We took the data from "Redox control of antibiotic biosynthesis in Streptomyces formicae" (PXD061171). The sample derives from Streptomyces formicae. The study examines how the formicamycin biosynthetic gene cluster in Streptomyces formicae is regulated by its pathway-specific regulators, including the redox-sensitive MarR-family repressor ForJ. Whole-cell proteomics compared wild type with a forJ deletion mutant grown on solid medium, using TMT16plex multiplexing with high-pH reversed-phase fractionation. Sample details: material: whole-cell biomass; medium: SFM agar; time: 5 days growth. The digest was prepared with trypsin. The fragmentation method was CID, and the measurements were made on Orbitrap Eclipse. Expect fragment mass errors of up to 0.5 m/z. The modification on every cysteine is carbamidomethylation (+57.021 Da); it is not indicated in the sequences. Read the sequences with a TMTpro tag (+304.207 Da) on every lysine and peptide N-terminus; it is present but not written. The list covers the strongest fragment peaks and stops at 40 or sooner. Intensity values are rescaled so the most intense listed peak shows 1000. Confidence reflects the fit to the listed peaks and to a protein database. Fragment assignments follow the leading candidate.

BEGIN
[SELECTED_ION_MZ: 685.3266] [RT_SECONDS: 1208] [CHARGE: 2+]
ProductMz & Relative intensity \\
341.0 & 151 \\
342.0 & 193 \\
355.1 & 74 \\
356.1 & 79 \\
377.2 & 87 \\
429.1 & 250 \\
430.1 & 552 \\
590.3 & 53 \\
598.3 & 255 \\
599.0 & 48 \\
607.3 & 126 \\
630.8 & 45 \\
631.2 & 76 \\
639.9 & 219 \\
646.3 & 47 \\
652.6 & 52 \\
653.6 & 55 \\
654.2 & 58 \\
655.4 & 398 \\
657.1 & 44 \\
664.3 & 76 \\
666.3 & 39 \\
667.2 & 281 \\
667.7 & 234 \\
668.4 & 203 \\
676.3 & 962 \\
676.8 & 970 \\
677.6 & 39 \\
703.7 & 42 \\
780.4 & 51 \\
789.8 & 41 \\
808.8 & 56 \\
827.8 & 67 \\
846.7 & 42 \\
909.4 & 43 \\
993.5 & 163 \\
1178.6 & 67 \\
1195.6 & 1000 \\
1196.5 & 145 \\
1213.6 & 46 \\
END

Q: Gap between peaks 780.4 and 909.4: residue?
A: That is a gap of 129.0, so it matches glutamate (E) (residue mass 129.0).

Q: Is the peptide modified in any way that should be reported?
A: Nope.

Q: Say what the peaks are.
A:
| m/z | ion |
|---|---|
| 377.2 | y3 |
| 666.3 | y5 |
| 780.4 | y6 |
| 909.4 | y7 |
| 590.3 | b2 |
| 993.5 | b5 |
| 1195.6 | b7 |
| 598.3 | b7++ |
| 1178.6 | b7-NH3 |
| 676.3 | p-H2O++ |
| 1196.5 | b7 isotope |

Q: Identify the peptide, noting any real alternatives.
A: RENCESDR
Reliability: 0.99

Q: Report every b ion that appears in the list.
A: b2, b5 and b7.

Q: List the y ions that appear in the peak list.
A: y3, y5, y6 and y7.